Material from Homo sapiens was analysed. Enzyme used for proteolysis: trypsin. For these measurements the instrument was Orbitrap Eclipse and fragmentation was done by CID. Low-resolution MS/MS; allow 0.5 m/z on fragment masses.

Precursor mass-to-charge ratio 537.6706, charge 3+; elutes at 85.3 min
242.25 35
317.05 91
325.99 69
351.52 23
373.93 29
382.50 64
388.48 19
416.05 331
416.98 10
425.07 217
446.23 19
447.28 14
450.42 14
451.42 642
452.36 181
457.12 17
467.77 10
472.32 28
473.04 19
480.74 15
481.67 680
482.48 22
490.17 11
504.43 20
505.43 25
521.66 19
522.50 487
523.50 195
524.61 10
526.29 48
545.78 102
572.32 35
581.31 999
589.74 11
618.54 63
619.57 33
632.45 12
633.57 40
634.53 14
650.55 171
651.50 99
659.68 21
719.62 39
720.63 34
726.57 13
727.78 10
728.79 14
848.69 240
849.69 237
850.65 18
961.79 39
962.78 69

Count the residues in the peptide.
9 residues long.

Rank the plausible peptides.
(tmtpro)-TVLTELQAK(tmtpro)
Match confidence: very high, 99%

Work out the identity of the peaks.
y3^2+ at 325.99, b4-H2O^2+ at 351.52, y4^2+ at 382.50, b5-H2O^2+ at 416.05, b5^2+ at 425.07, y1 at 451.42, y1 M+1 at 452.36, b6-H2O^2+ at 472.32, b6^2+ at 481.67, y2 at 522.50, y2 M+1 at 523.50, b7^2+ at 545.78, b8^2+ at 581.31, b3 at 618.54, b3 M+1 at 619.57, y3-NH3 at 633.57, y3-NH3 M+1 at 634.53, y3 at 650.55, b4 at 719.62, b5 at 848.69, b6 at 961.79